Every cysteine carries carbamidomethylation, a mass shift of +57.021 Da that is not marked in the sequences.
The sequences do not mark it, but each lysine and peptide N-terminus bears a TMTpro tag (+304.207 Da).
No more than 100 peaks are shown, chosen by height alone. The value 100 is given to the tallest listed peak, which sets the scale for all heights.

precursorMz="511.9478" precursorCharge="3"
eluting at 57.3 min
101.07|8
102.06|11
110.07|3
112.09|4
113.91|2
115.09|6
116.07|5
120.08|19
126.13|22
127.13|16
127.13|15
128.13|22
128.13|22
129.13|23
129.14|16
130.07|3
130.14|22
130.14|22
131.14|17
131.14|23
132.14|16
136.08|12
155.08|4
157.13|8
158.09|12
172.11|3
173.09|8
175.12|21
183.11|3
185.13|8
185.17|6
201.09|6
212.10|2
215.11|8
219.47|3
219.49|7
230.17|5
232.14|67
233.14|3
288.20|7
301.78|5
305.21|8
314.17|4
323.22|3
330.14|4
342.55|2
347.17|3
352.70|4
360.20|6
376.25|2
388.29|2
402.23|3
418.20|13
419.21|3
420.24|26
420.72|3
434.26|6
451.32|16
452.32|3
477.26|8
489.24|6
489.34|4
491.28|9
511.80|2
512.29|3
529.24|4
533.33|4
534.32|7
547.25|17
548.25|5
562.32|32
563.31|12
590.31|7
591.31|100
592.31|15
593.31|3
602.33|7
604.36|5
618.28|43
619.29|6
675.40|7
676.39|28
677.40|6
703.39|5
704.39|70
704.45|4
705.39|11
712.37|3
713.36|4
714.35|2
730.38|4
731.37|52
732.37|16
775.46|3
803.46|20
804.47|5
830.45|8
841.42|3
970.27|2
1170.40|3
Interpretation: N[Deamidated]GNLVLAEADGR
Estimated confidence: very strong
PTMs: deamidation on N1; Monoisotopic mass: 1532.8119 Da; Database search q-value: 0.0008; Neutral mass: 1532.822 Da
Fragment assignments: 591.31 b3, 704.39 b4, 232.14 y2, 731.37 y7, 618.28 y6, 676.39 a4, 420.24 b1, 131.14 reporter ion, 129.13 reporter ion, 126.13 reporter ion, 128.13 reporter ion, 128.13 reporter ion, 130.14 reporter ion, 130.14 reporter ion, 175.12 y1, 803.46 b5, 547.25 y5, 131.14 reporter ion, 127.13 reporter ion, 132.14 reporter ion, 732.37 y7 M+1, 129.14 reporter ion, 127.13 reporter ion, 592.31 b3 M+1, 418.20 y4, 563.31 a3, 158.09 y1-NH3, 705.39 b4 M+1, 102.06 E immonium, 185.13 internal LA, 305.21 cleaved tag, 157.13 internal LA-CO, 477.26 b2, 215.11 y2-NH3, 173.09 internal AE-CO, 201.09 internal AE, 619.29 y6 M+1, 677.40 a4 M+1, 804.47 b5 M+1, 548.25 y5 M+1, 314.17 internal LAE, 112.09 R-NH3 immonium, 330.14 y3-NH3, 713.36 y7-H2O, 529.24 y5-H2O, 775.46 a5, 347.17 y3, 233.14 y2 M+1, 419.21 y4 M+1, 593.31 b3 M+2

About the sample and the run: In terms of species, the sample is from Arabidopsis thaliana. Nine-day-old seedlings were lysed in SDT buffer, digested with trypsin by FASP, and 100 µg peptides per sample were TMT-labelled. The pooled peptides were fractionated and analysed by LC-MS/MS on a Q Exactive HF. Sample details: material: seedlings; medium: MS solid medium. Proteolysis: trypsin. Setup: Q Exactive HF, HCD.